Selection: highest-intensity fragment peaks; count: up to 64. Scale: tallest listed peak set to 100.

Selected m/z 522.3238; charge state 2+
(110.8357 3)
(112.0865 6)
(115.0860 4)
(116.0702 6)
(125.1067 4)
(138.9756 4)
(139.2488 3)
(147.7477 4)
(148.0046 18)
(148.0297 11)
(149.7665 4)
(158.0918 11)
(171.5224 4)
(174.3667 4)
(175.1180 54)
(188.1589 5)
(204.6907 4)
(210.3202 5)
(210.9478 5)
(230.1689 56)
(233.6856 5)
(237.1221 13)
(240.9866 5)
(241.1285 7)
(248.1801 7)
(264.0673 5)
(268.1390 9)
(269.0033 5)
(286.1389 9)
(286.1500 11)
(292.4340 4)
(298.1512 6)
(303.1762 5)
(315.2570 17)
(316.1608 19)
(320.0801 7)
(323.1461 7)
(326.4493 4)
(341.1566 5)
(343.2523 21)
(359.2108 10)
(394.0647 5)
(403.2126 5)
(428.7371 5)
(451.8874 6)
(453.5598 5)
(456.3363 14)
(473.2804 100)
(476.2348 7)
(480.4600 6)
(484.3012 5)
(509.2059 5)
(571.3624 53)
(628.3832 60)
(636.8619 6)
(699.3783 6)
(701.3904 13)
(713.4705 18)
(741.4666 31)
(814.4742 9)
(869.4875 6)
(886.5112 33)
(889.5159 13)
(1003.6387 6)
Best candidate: [+229.1629]-LLDGIQR
Estimated confidence: 98%
Also possible: none
Mods: a TMT 6/10/11-plex tag on the N-terminus
Matched intensity: 59%
Order not fixed by the main ion series: none
Labelled peaks:
112.09	R-NH3 immonium
158.09	y1-NH3
175.12	y1
230.17	cleaved tag
286.14	LDG internal
286.15	y2-NH3
303.18	y2
315.26	a1
343.25	b1
456.34	b2
473.28	y4
571.36	b3
628.38	b4
701.39	y6
713.47	a5
741.47	b5

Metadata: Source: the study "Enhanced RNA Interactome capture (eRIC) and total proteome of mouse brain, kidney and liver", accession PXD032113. Material from Mus musculus was analysed. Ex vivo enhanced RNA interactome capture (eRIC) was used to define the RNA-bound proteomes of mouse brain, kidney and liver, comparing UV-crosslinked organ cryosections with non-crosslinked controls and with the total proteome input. Conditions of this sample: strain: C57BL/6J; genotype: wild type. Protein digestion was performed with trypsin. Data acquired on Orbitrap Fusion Lumos.